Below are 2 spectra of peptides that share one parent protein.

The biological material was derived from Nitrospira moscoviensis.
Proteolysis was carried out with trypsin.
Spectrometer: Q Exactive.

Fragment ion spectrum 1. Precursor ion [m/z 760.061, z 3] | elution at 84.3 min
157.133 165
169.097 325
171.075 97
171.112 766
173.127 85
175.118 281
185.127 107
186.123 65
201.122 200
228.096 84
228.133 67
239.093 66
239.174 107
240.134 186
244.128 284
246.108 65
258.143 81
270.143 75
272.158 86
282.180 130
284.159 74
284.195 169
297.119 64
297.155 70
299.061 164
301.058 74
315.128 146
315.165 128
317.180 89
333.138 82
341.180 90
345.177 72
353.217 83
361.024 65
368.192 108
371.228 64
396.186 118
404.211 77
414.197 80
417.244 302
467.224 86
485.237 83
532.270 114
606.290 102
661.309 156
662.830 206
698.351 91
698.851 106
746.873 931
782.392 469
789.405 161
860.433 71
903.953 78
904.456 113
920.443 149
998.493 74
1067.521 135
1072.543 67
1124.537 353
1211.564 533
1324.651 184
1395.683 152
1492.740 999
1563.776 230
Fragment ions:
y1+	175.118
y3+	417.244
y4+	532.270
y5+	661.309
y6+	789.405
y7+	920.443
y8+	1067.521
y9+	1124.537
y10+	1211.564
y10++	606.290
y11+	1324.651
y11++	662.830
y12+	1395.683
y12++	698.351
y13+	1492.740
y13++	746.873
y14+	1563.776
y14++	782.392
y16++	860.433
y17++	903.953
b2+	171.112
b3+	284.195
b4+	371.228
b4-H2O+	353.217
internal-AI-CO	157.133
internal-AP	169.097
internal-IS-CO	173.127
internal-AI	185.127
internal-IS	201.122
internal-TSG-H2O	228.096
internal-GVA	228.133
internal-APA	240.134
internal-SGV	244.128
internal-TSG	246.108
internal-KE	258.143
internal-AIS	272.158
internal-PAL	282.180
internal-SGVA	315.165
internal-STSG	333.138
internal-TSGV	345.177
y12++ iso1	698.851
y17++ iso1	904.456
Likeliest peptide: VAISTSGVAPALSGFMKEDLER
Reliability: 0.99
Alternative assignments: none

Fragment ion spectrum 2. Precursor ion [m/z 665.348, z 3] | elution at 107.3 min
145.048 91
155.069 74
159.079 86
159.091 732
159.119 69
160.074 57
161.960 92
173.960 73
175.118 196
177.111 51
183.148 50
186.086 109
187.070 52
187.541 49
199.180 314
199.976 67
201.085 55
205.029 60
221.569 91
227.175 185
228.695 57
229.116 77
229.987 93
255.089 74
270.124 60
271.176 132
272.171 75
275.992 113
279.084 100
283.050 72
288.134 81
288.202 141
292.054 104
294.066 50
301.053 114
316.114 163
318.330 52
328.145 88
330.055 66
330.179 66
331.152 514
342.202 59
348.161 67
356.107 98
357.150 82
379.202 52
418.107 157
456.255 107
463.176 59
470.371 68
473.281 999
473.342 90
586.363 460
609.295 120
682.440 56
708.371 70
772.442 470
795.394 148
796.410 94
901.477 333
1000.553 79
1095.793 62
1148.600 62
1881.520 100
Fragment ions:
y1+	175.118
y2+	288.202
y4+	473.281
y5+	586.363
y6+	772.442
y7+	901.477
y8+	1000.553
b2+	227.175
b3+	342.202
y2-NH3+	271.176
y4-NH3+	456.255
a2+	199.180
internal-GQ	186.086
internal-DA	187.070
internal-AE	201.085
internal-LD	229.116
internal-DAE	316.114
imm. W	159.091
Likeliest peptide: ILDAEFASFVEWLGQLR
Reliability: 0.99
Alternative assignments: none

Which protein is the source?
precorrin-2 dehydrogenase (NITMOv2_1745, A0A0K2GB39).

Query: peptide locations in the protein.
VAISTSGVAPALSGFMKEDLER (128-149), ILDAEFASFVEWLGQLR (150-166).

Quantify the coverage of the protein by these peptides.
Of the 217 residues in the protein, the peptides cover 39, or 18%.